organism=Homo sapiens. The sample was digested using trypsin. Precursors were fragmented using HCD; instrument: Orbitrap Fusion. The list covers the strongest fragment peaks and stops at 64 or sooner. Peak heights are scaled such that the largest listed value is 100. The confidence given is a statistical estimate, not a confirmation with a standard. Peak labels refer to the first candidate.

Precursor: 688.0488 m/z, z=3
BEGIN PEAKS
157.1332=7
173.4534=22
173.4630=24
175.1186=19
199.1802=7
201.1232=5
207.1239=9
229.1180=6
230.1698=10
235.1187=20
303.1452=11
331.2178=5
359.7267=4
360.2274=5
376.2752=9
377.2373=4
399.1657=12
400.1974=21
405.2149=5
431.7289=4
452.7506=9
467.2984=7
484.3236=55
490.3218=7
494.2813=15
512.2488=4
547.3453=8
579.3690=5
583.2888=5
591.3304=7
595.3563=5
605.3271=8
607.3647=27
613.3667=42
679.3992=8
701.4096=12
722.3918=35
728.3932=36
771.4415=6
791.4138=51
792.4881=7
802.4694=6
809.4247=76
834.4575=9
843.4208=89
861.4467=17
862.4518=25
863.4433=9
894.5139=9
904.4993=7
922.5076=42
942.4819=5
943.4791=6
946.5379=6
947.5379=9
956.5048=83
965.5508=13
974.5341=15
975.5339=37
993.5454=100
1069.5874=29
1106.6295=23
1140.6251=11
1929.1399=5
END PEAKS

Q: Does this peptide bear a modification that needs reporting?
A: Yes, specifically a TMT 6/10/11-plex tag on the N-terminus and deamidation on N4.

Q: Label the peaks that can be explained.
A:
175.1186 → y1 +R
484.3236 → y4 +PVI
613.3667 → y5 +E
728.3932 → y6 +D
843.4208 → y7 +D
956.5048 → y8 +L
1069.5874 → y9 +I
1140.6251 → y10 +A
331.2178 → b1 +[+229.1629]-T
494.2813 → b2 +Y
607.3647 → b3 +I
722.3918 → b4 +N[+0.9840]
809.4247 → b5 +S
922.5076 → b6 +L
993.5454 → b7 +A
1106.6295 → b8 +I
467.2984 → y4-NH3
595.3563 → y5-H2O
791.4138 → b5-H2O
904.4993 → b6-H2O
975.5339 → b7-H2O
579.3690 → a3
894.5139 → a6
965.5508 → a7
201.1232 → int. SL
229.1180 → int. IN[+0.9840]
230.1698 → whole tag

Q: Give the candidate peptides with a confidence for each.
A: [+229.1629]-TYIN[+0.9840]SLAILDDEPVIR
Posterior probability: 0.99
Other contenders: none found

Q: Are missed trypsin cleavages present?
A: Count: 0.